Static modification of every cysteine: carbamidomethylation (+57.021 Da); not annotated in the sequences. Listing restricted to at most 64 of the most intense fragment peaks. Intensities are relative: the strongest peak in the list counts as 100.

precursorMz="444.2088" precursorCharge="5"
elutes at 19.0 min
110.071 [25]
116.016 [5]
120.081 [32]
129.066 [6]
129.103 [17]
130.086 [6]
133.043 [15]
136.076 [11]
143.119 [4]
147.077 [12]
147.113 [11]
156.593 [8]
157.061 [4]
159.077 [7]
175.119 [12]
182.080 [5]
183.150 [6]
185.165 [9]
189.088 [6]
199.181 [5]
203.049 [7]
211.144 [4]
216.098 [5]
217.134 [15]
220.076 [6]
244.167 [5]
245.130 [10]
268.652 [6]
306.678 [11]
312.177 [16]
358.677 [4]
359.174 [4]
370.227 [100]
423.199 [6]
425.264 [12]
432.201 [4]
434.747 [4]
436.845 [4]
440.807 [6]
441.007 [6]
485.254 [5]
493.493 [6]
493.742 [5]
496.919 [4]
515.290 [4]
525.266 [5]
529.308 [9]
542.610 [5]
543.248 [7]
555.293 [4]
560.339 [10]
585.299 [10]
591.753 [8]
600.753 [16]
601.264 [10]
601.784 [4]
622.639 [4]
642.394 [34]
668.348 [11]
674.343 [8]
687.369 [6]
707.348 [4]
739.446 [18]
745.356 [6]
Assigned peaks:
ion	m/z
H immonium	110.071
a1	133.043
y2^2	156.593
y1	175.119
a2	220.076
y4-17^2	268.652
y2	312.177
y3	425.264
b12^3	436.845
p-17^5	440.807
p-17^5 isotope	441.007
y12^3	496.919
y13^3	542.610
y9^2	555.293
y15^3	585.299
y5	668.348
Shortlist:
#1 CSSEGAHLEHAELQDQLHR (confidence 99%)
Modified residues: only the fixed ones
Precursor error: +2.1 ppm
Share of listed intensity explained: 23%
Bond coverage: 9 of 18
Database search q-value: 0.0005
Neutral mass: 2216.008 Da

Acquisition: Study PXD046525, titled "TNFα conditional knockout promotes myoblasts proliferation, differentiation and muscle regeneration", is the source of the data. The sample was obtained from Mus musculus. Sample details: material: primary myoblasts; genotype: floxed control (Tnf flox); time: 2 days differentiation; extract: cytoplasmic protein fraction. The digest was prepared with trypsin. MS/MS on Orbitrap Exploris 480, fragmentation by HCD.